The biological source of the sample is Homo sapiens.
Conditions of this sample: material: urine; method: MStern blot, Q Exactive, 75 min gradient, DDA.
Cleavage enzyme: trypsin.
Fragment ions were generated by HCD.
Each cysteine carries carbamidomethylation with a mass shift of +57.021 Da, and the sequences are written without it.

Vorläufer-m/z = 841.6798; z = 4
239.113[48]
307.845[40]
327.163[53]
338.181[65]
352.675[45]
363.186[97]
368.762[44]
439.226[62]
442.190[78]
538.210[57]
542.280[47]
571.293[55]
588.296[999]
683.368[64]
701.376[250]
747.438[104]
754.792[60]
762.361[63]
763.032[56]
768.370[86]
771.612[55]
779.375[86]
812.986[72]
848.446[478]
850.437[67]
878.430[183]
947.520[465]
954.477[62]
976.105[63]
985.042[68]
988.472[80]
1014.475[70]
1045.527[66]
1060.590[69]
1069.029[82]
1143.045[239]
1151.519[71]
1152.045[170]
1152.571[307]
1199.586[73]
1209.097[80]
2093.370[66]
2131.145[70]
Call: AELKEKFTAFCKAQGFTEDTIVFLPQTDK with an M+1 precursor - weak, 60%
Neutral mass: 3362.690 Da (M+1 peak)
Peak identities:
mz,ion
327.163,internal PQT
363.186,y3+
442.190,internal PQTD
588.296,y5+
683.368,y6-H2O+
701.376,y6+
768.370,b20+++
848.446,y7+
947.520,b8+
1060.590,y9+
1143.045,b20-H2O++
1152.045,b20++
1199.586,b21-H2O++